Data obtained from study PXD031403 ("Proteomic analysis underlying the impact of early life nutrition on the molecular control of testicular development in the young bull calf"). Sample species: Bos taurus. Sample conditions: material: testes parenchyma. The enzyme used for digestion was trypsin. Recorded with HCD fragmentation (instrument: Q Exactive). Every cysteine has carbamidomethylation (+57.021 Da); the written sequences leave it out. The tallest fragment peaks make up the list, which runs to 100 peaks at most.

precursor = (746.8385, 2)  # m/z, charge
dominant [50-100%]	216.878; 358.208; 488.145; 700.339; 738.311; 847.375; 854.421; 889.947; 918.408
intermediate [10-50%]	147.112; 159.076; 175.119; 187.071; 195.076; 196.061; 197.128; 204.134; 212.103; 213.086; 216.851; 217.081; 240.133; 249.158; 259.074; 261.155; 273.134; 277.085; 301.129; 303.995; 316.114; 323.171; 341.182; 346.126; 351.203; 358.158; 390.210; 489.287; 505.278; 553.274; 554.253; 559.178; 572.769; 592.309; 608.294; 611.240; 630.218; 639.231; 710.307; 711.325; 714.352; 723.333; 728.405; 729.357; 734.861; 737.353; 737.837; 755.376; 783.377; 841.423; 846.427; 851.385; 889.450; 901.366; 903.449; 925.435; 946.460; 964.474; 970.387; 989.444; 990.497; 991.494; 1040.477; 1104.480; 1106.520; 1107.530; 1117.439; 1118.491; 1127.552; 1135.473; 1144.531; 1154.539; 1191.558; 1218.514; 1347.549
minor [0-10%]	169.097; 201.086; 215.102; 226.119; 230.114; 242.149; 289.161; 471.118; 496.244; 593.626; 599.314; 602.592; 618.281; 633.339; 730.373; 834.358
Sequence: AGEEDHVYSFPNK - near certain, 99%
PTMs: none
Formula: C66H93N17O23
Calculated mass: 1491.6630 Da
Share of listed intensity explained: 29%
Cleavages seen: 11 of 12
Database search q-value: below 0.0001
Organism: Bos taurus
Order not fixed by the main ion series: G2-E3
Fragment matches:
147.112: y1
261.155: y2
358.208: y3
505.278: y4
592.309: y5
755.376: y6
991.494: y8
496.244: y8^2
1106.520: y9
618.281: y10^2
711.325: y12^2
639.231: b6
738.311: b7
901.366: b8
1135.473: b10
341.182: y3-NH3
737.353: y6-H2O
970.387: b9-H2O
1117.439: b10-H2O
230.114: a3
611.240: a6
710.307: a7
737.837: precursor-H2O^2
316.114: GEE internal